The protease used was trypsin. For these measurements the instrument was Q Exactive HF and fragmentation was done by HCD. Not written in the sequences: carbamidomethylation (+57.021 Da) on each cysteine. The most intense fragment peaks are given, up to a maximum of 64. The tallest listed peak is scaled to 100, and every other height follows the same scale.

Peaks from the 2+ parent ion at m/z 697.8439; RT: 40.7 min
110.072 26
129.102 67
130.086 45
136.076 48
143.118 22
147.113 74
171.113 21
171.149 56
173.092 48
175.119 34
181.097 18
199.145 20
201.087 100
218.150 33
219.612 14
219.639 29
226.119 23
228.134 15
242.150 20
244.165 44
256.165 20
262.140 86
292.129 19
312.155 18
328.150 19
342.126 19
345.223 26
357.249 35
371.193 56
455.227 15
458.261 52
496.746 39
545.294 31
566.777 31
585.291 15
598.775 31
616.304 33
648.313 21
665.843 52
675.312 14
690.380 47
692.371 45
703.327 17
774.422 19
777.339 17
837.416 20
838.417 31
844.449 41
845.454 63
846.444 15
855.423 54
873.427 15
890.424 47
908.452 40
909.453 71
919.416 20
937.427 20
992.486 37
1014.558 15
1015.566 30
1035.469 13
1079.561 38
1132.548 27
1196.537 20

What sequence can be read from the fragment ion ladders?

The neutral mass is 1393.673 Da for the 2+ precursor at m/z 697.8439.

Reading the y ions from the C-terminus, with water plus a proton (19.018) as the start:
y1 147.113: +128.095 = K
y2 262.140: +115.027 = D
y4 458.261: +196.121 = tentatively P + V, order unknown
y5 545.294: +87.033 = S
y7 855.423: +310.129 = tentatively F + Y, order unknown
y8 992.486: +137.063 = H
y10 1196.537: +204.051 = tentatively G + M(+15.99), order unknown
From the last y ion up to MH+: 198.14 = tentatively V + V

For the b series, read from the N-terminus and start from a proton (1.007):
b2 199.145: +198.138 = tentatively V + V
b3 256.165: +57.020 = G
b 703.327: +447.162 = unidentified residues
b 937.427: +234.100 = tentatively A + Y, or F + S, or H + P, order unknown

Across the two ladders, b 256.165 to the complement of y 992.486: 147.04 = M(+15.99)
Across the two ladders, b 703.327 to the complement of y 855.423: 163.06 = Y
Across the two ladders, b 703.327 to the complement of y 545.294: 147.07 = F

Partial sequence: [198.138 Da]GM[Oxidation]HYFS[196.121 Da]DK.

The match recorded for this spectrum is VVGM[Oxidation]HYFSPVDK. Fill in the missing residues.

The gap of 198.138 is VV, calculated 198.137.
The gap of 196.121 is PV, calculated 196.121.
Calculated mass 1393.670 Da; observed 1393.673 Da.

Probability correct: 99%
Assignments:
ion	m/z
imm(H)	110.072
y1-H2O	129.102
y1-NH3	130.086
imm(Y)	136.076
y1	147.113
a2	171.149
b2	199.145
b3	256.165
y2	262.140
int PVD	312.155
int GM[Oxidation]H	342.126
y4	458.261
y8^2+	496.746
y5	545.294
y10-CH4SO^2+	566.777
y10^2+	598.775
y11^2+	648.313
p-CH4SO^2+	665.843
b6	703.327
y7-H2O	837.416
y7	855.423
b8-CH4SO	873.427
b8-H2O	919.416
b8	937.427
y8	992.486
y10-CH4SO	1132.548
y10	1196.537